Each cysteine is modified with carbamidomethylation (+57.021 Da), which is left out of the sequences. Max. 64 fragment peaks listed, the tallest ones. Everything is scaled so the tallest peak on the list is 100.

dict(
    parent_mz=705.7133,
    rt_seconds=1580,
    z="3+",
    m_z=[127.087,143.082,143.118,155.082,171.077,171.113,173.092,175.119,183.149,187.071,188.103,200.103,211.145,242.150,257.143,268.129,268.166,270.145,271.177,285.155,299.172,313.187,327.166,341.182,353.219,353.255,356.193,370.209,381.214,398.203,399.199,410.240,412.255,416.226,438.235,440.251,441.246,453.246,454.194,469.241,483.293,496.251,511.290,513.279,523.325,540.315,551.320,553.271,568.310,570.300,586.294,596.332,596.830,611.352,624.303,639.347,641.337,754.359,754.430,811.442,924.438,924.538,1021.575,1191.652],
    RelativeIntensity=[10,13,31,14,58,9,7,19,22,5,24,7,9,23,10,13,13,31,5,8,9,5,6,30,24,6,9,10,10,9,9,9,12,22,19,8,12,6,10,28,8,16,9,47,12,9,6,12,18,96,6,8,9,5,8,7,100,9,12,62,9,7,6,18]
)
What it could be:
1) GIPGVSGSVGEPGPIGISGPPGAR [90%]
PTMs: none
Formula: C92H151N27O30
Measured neutral mass: 2114.118 Da
Ion assignments: 143.12 (a2), 171.11 (b2), 175.12 (y1), 268.17 (b3), 341.18 (internal PGVS), 398.20 (internal PGVSG), 483.29 (a6), 511.29 (b6), 540.32 (a7), 568.31 (b7), 624.30 (y7-NH3), 641.34 (y7), 754.43 (y8), 811.44 (b10), 924.54 (y10), 1021.58 (y11)

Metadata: The proteins had been digested by trypsin. Instrument = Q Exactive.